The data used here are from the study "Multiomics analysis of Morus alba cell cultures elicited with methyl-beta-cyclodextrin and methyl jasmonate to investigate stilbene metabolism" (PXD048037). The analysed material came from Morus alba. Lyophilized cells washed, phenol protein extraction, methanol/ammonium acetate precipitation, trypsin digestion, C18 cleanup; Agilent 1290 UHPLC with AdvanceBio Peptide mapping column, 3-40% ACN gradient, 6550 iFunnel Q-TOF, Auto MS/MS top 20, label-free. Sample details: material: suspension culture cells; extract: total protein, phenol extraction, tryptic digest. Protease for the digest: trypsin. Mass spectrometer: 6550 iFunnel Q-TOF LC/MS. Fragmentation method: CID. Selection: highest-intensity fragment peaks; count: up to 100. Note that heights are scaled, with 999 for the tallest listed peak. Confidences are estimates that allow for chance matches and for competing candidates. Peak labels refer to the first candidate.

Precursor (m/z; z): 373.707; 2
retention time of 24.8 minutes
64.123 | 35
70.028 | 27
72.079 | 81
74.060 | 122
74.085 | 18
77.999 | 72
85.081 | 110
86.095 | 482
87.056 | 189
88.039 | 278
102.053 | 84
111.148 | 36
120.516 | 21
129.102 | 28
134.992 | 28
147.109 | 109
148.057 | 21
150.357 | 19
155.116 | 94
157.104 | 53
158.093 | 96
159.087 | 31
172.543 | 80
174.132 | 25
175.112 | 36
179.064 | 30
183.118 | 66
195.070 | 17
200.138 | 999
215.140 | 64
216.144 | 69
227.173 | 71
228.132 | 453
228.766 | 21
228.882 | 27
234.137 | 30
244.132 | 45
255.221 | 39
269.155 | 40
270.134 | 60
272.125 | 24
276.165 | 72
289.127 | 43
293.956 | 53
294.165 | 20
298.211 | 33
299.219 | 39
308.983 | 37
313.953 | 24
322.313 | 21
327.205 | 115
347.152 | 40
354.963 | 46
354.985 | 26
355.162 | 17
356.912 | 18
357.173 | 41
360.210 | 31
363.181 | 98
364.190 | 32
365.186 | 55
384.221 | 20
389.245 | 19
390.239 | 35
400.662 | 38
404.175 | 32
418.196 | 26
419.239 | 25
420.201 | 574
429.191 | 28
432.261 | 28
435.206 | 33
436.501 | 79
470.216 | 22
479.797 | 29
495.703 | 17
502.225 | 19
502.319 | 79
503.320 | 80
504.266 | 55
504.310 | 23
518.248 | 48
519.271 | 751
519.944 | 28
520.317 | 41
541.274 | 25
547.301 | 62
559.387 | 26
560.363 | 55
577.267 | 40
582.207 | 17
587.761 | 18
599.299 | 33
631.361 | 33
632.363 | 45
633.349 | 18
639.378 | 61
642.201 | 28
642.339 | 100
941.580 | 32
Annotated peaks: 147.109: y1 +K, 363.181: y3 +DT, 420.201: y4 +G, 519.271: y5 +V, 632.363: y6 +I, 228.132: b2 +NI, 327.205: b3 +V, 384.221: b4 +G, 129.102: y1-18, 87.056: a1, 200.138: a2, 365.186: precursor-17^2+, 72.079: Imm-V, 74.060: Imm-T, 86.095: Imm-L/I, 88.039: Imm-D
ID: NIVGDTK 75%